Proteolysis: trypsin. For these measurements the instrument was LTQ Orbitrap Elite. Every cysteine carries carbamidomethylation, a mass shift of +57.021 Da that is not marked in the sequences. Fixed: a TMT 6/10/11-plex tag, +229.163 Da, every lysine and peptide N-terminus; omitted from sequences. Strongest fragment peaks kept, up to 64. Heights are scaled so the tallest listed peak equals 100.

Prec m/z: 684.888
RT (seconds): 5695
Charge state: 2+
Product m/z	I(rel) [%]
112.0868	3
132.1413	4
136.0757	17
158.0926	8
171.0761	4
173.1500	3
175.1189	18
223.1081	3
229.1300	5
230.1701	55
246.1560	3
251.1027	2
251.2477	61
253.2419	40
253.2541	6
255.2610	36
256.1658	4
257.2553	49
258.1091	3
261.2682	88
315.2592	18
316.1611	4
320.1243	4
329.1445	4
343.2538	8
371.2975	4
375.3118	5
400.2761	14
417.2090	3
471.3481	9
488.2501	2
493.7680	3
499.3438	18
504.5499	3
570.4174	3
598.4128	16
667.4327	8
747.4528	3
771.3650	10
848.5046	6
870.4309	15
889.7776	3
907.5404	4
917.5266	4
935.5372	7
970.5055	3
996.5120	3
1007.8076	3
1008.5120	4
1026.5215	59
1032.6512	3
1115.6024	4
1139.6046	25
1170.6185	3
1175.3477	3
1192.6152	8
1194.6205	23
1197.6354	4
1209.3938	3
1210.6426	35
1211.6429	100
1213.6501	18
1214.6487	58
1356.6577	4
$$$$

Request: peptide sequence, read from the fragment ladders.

Neutral precursor mass: 1367.761 Da, from m/z 684.888 at charge 2+.

Reading the y ions from the C-terminus, with water plus a proton (19.018) as the start:
y1 175.1189: +156.1011 = R
y2 246.1560: +71.0371 = A
y 771.3650: +525.2090 = residues not identified by this step
y 870.4309: +99.0659 = V
y 1026.5215: +156.0906 = possibly R, or G + V (order not shown)
Step from the last y ion to MH+: 342.25 = L/I with the terminal +229.16

In the b series, reading runs from the N-terminus and begins at a proton (1.007):
b1 343.2538: +342.2465 = L/I with the terminal +229.16
b2 400.2761: +57.0223 = G
b3 499.3438: +99.0677 = V
b4 598.4128: +99.0690 = V
b6 848.5046: +250.0918 = possibly S + Y (order not shown)
b7 935.5372: +87.0326 = S

The complement of y 246.1560 lies 188.08 from b 935.5372: possibly S + T (order not shown)

Together the steps give LGVV[gap 250.0918]S[gap 188.08]AR, with each open stretch written as its mass. Read L as L or I.

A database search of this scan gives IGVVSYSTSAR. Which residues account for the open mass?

The gap of 250.0918 is SY, calculated 250.095.
The gap of 188.08 is TS, calculated 188.080.
The whole peptide comes to 1367.761 Da, against 1367.761 measured.

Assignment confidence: 99%
Annotation: 175.12 [y_1]; 246.16 [y_2]; 771.37 [y_7]; 870.43 [y_8]; 1026.52 [y_10]; 343.25 [b_1]; 400.28 [b_2]; 499.34 [b_3]; 598.41 [b_4]; 848.50 [b_6]; 935.54 [b_7]; 158.09 [y_1-NH3]; 229.13 [y_2-NH3]; 316.16 [y_3-NH3]; 417.21 [y_4-NH3]; 1008.51 [y_10-H2O]; 667.43 [b_5-H2O]; 917.53 [b_7-H2O]; 315.26 [a_1]; 471.35 [a_3]; 570.42 [a_4]; 907.54 [a_7]; 256.17 [int. GVV]; 112.09 [immonium R-NH3]; 136.08 [immonium Y]; 230.17 [cleaved tag]